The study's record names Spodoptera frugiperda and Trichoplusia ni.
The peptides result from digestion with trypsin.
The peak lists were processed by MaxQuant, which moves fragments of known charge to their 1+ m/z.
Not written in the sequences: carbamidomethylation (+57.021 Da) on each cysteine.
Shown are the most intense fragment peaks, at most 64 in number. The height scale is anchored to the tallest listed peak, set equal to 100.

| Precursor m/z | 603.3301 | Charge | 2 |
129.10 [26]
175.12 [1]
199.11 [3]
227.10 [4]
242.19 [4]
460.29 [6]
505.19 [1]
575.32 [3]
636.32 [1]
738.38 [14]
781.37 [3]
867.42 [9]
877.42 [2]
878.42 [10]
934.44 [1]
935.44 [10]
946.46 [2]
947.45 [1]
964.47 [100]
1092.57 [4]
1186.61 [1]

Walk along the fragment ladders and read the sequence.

Precursor m/z 603.3301 at 2+ works out to 1204.646 Da neutral mass.

y series | from C-terminus | start H2O + H+ (19.018):
y1 175.12: +156.10 = R
y? 460.29: +285.17 = a gap of unknown composition
y? 575.32: +115.03 = D
y? 738.38: +163.06 = Y
y? 867.42: +129.04 = E
y? 964.47: +97.05 = P
y? 1092.57: +128.10 = K
Gap between the last y ion and the whole peptide (MH+): 113.08 = L/I

What the steps support is LKPEYD{285.17}R; they leave the rest open. Mass does not tell L from I, so L stands for either.

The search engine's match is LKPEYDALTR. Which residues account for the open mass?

285.17 = ALT (calculated 285.169)
Calculated mass 1204.645 Da; observed 1204.646 Da.

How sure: confident
Assignments: 964.47 = y8 | 738.38 = y6 | 867.42 = y7 | 460.29 = y4 | 227.10 = int. PE | 1092.57 = y9 | 242.19 = b2 | 199.11 = int. PE-CO | 575.32 = y5 | 946.46 = y8-H2O | 947.45 = y8-NH3 | 505.19 = int. PEYD | 175.12 = y1